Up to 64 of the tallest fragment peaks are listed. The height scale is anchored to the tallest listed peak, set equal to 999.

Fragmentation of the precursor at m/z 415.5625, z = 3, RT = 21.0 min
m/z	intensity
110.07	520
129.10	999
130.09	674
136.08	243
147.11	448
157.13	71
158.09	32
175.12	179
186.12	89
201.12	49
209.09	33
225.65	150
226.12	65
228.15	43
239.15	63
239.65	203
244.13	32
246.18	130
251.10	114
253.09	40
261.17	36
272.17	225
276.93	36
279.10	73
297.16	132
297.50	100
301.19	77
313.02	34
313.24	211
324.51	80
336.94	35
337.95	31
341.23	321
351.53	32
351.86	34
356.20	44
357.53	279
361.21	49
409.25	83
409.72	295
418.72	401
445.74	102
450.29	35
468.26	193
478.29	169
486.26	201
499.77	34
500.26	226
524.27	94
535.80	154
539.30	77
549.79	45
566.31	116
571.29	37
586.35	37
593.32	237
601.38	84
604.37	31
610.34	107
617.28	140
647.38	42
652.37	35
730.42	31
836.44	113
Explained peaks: H immonium at 110.07 | y1-18 at 129.10 | y1-17 at 130.09 | Y immonium at 136.08 | y1 at 147.11 | b2 at 228.15 | b4^2 at 239.65 | int DK at 244.13 | y2 at 246.18 | int DY-28 at 251.10 | int HD at 253.09 | int DY at 279.10 | b5^2 at 297.16 | a3 at 313.24 | b3 at 341.23 | b6^2 at 361.21 | y3 at 409.25 | b7-18^2 at 409.72 | b7^2 at 418.72 | a4 at 450.29 | b4 at 478.29 | b8^2 at 500.26 | y4 at 524.27 | b9^2 at 549.79 | b5 at 593.32 | y5 at 652.37 | b7 at 836.44
Best candidate: RAIHDKDYVK
Certainty: 0.99
Precursor mass error: -1.3 ppm | Intensity explained: 65% | Bond coverage: 8 of 9 | From protein: Alpha-aminoadipic semialdehyde synthase, mitochondrial (AASS, Q9UDR5) | Position in protein: 65-74 | Measured neutral mass: 1243.666 Da | Order taken from the database: R1-A2

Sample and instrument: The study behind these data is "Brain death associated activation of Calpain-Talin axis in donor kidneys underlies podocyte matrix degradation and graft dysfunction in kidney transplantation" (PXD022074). The sample material stems from Homo sapiens. Sample details: run type: fraction series; material: kidney cortex biopsy, pooled; fraction: gel slice 08. The proteins underwent trypsin digestion. Run on Q Exactive HF.